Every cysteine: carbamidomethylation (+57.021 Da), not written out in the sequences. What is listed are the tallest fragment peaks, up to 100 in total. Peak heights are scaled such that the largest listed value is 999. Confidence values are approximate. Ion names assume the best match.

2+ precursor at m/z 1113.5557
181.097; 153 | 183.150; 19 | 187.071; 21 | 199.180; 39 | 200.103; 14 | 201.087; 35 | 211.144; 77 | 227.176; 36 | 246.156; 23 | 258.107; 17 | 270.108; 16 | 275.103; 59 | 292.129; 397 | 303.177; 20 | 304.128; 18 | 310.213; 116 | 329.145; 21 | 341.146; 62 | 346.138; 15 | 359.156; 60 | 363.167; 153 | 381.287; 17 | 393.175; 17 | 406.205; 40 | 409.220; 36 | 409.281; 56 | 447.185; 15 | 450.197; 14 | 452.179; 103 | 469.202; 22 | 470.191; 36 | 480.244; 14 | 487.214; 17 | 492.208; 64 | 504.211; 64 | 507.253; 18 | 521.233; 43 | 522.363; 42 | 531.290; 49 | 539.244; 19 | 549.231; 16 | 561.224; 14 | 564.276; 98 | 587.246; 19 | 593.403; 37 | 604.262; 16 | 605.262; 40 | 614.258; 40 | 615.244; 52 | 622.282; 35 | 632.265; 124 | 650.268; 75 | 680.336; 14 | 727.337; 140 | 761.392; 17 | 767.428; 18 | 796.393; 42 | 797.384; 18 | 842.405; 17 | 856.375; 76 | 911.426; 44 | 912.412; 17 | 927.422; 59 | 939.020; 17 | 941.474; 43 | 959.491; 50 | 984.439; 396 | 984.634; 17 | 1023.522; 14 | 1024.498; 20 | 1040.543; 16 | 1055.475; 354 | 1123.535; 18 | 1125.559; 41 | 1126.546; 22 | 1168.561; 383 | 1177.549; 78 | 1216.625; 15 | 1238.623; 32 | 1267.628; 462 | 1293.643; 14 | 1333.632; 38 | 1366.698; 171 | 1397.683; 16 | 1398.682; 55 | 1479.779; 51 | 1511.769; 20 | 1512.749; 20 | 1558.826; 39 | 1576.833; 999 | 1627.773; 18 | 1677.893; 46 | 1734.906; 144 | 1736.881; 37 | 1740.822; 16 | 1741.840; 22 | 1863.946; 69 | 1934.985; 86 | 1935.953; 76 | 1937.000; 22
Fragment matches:
183.15 internal PL-28
187.07 internal EG
200.10 internal QA
201.09 internal AE
211.14 internal PL
258.11 internal AEG
275.10 b2-17
292.13 b2
310.21 internal PLV
329.15 internal QAE
346.14 b3-17
359.16 internal AEGT
363.17 b3
406.21 y4
409.28 internal PLVV
492.21 b4
507.25 y5
521.23 a5
522.36 internal PLVVL
549.23 b5
564.28 y6
593.40 internal PLVVLA
632.27 b6-18
727.34 y7
842.41 b8-18
856.38 y8
927.42 y9
941.47 b9-18
959.49 b9
984.44 y10
1040.54 b10-18
1055.48 y11
1168.56 y12
1267.63 y13
1366.70 y14
1479.78 y15
1558.83 y16-18
1576.83 y16
1677.89 y17
1734.91 y18
1863.95 y19
1934.99 y20
ID: YQAEGTPLVVLAGAEYGTGSSR
Assignment confidence: secure
Other contenders: n/a
Modifications: none; Chemical formula: C97H152N26O34; Error: +0.2 ppm; Explained intensity: 73%; Cleavages seen: 17 of 21; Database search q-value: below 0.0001; From protein: Aconitate hydratase (acnA, Q1DCK3); Species: Myxococcus xanthus; Residues the ladder does not order: Y1-Q2, G19-R22

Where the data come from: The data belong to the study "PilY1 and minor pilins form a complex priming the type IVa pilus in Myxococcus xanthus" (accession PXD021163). The origin of the sample is Myxococcus xanthus DK 1622. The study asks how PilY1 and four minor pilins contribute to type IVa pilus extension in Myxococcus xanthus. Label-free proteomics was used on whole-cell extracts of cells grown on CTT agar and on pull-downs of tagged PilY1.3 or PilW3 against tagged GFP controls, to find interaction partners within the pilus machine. Sample details: strain: DK1622 derivative. The digestion used trypsin. Spectrometer: Q Exactive.